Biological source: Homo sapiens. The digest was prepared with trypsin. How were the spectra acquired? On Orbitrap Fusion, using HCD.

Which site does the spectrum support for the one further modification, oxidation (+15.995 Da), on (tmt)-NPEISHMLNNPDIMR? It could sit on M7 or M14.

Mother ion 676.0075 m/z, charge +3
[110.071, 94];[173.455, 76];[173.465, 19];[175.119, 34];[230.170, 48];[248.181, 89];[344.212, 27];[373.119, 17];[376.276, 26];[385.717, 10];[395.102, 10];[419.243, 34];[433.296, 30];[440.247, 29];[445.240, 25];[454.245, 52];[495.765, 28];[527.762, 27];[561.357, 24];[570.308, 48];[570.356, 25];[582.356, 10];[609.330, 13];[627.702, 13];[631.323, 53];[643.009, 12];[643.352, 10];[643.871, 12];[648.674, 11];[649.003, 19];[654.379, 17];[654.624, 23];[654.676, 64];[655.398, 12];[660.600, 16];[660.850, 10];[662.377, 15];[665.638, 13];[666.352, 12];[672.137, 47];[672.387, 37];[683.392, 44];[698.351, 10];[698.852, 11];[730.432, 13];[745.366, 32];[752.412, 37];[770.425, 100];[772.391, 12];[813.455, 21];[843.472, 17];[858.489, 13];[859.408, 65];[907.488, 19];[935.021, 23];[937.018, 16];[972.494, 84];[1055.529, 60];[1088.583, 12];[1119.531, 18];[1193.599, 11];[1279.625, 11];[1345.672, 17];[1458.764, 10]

The assignment to M7 agrees with y5+ at 631.323, y7+ at 859.408 and y8+ at 972.494, while the assignment to M14 does not. The site is M7, and the peptide is written (tmt)-NPEISHM(ox)LNNPDIMR.

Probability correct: 0.99
Assigned peaks: {"110.071": "Imm-H", "175.119": "y1+", "230.170": "whole tag", "344.212": "b1+", "419.243": "y3+", "445.240": "b6-H2O++", "454.245": "b6++", "527.762": "b7++", "570.308": "b3+", "631.323": "y5+", "654.676": "prec-CH4SO+++", "655.398": "a4+", "683.392": "b4+", "698.351": "b10++", "698.852": "b10++ M+1", "745.366": "y6+", "752.412": "b5-H2O+", "770.425": "b5+", "859.408": "y7+", "907.488": "b6+", "972.494": "y8+", "1055.529": "y9-CH4SO+", "1119.531": "y9+", "1279.625": "y11-CH4SO+"}